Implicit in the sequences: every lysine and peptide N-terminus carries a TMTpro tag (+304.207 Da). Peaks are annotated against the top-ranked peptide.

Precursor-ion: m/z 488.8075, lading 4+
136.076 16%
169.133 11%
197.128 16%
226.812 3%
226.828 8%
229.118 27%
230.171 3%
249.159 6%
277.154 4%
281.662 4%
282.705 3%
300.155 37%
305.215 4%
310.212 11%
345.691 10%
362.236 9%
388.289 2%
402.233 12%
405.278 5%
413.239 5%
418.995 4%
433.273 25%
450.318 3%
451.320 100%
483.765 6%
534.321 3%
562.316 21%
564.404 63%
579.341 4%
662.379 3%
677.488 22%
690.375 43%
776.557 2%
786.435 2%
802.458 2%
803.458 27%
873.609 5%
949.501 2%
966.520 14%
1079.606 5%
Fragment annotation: {"451.320": "y1", "564.404": "y2", "690.375": "b4", "803.458": "b5", "433.273": "b2", "677.488": "y3", "562.316": "b3", "136.076": "Y immonium", "197.128": "internal PV", "966.520": "b6", "169.133": "internal PV-CO", "310.212": "internal IPV", "362.236": "b1", "249.159": "internal IY-CO", "1079.606": "b7", "873.609": "y5", "405.278": "a2", "277.154": "internal IY", "305.215": "cleaved tag", "662.379": "a4", "534.321": "a3", "282.705": "y2++", "949.501": "b6-NH3", "776.557": "y4", "786.435": "b5-NH3"}
Best hit: GAEQIYIPVLIK
Posterior probability: 99%
Precursor error: +0.3 ppm; Matched intensity: 76%; Bond coverage: 11 of 11; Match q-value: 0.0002; Residues whose order the peaks leave open: none

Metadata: Digestion was done with trypsin. MS instrument: Orbitrap Fusion Lumos.